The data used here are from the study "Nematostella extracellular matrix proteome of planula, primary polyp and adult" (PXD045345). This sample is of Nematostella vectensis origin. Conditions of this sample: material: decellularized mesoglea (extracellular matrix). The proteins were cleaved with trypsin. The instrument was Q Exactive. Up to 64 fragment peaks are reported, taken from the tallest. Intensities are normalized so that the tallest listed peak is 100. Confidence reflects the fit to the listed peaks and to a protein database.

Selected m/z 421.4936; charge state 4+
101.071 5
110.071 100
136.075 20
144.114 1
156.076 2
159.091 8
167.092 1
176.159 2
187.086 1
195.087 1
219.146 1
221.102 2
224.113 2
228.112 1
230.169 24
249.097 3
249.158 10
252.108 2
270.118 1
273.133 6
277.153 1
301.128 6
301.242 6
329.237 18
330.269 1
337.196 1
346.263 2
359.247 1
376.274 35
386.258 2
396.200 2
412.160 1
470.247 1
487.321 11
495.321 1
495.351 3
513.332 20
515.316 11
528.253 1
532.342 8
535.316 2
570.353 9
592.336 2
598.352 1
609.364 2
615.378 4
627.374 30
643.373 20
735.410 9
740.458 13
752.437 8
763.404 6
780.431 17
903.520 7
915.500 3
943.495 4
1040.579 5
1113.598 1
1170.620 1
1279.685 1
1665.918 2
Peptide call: (+229.16)-VWQHYIGGHK(+229.16)
Match confidence: high
Other possibilities: none in contention
Chemical formula: C74[13C]8H121N19[15N]2O17
Calculated monoisotopic mass: 1681.9458 Da
Matched intensity: 88%
Precursor neutral mass: 1681.945 Da
Ions assigned: 110.071 imm H, 376.274 y1, 627.374 y4, 230.169 intact tag, 136.075 imm Y, 643.373 b3, 513.332 y2, 329.237 b1, 780.431 b4, 740.458 y5, 515.316 b2, 487.321 a2, 249.158 internal-YI-CO, 570.353 y3, 159.091 imm W, 752.437 a4, 903.520 y6, 763.404 b4-NH3, 273.133 internal-HY-CO, 301.128 internal-HY, 301.242 a1, 1040.579 y7, 101.071 imm Q, 615.378 a3, 943.495 b5, 915.500 a5, 609.364 y4-H2O, 252.108 internal-GGH, 167.092 internal-GH-CO, 195.087 internal-GH, 1113.598 b7, 277.153 internal-YI, 495.321 y2-H2O, 1170.620 b8, 359.247 y1-NH3